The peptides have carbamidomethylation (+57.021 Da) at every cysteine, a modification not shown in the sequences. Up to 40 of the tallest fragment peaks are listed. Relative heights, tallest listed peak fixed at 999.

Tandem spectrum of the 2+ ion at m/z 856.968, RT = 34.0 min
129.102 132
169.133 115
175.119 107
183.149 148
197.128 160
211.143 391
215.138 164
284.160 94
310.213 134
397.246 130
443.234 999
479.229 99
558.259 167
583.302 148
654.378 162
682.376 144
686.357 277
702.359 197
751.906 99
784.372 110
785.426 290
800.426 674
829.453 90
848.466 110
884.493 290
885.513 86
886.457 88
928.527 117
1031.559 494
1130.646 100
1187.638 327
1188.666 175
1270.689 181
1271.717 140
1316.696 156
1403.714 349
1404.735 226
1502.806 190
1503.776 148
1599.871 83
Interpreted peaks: y1 at 175.119; y4 at 443.234; y5 at 558.259; y6 at 686.357; y7 at 785.426; y8 at 884.493; y9 at 1031.559; y10 at 1130.646; y11 at 1187.638; y12 at 1316.696; y13 at 1403.714; y13^2+ at 702.359; y14 at 1502.806; y14^2+ at 751.906; y15 at 1599.871; y15^2+ at 800.426; b2 at 211.143; b3 at 310.213; b4 at 397.246; b6 at 583.302; b7 at 682.376; b8 at 829.453; b9 at 928.527; b12 at 1270.689; a2 at 183.149; a7 at 654.378; prec-NH3^2+ at 848.466; int. PV-CO at 169.133; int. PV at 197.128; int. PVS at 284.160
What it could be: {"LPVSEGVFVVKDPNGR": "firm"}
Molecular formula: C77H125N21O23; From protein: Lysosomal alpha-mannosidase (MAN2B1, O00754); Protein's organism: Homo sapiens; Stretches of unproven order: P13-G15

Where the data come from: Organism: Homo sapiens. Protein digestion was performed with trypsin. Method used for fragmentation: HCD.